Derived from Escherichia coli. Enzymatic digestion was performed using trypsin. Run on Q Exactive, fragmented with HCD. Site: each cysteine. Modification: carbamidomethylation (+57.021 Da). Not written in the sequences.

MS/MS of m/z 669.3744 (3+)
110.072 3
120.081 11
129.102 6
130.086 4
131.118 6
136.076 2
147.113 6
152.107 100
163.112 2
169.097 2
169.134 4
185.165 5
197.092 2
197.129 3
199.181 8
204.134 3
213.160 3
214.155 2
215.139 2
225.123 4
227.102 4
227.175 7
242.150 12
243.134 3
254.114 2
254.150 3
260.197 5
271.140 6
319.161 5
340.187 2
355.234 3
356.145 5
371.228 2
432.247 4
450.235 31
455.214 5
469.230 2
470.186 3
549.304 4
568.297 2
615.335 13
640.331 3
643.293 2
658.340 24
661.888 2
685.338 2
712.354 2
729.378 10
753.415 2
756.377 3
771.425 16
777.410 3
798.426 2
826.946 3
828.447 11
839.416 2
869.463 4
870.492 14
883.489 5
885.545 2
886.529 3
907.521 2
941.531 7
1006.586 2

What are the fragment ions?
y1 147.11, y2 260.20, y5 615.34, y6 729.38, y7 828.45, y8 941.53, b2 227.18, b7 798.43, b8 869.46, y1-H2O 129.10, y1-NH3 130.09, y3-H2O 371.23, y6-NH3 712.35, a2 199.18

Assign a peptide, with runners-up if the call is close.
LLIEEEAAK[Crotonyl]LVNPEELK (confident)

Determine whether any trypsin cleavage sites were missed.
It has none.

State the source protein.
ATP-dependent protease ATPase subunit HslU (hslU, P0A6H6), residues 224 to 240.

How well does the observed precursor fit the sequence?
Expected m/z 669.3734; deviation +1.5 ppm.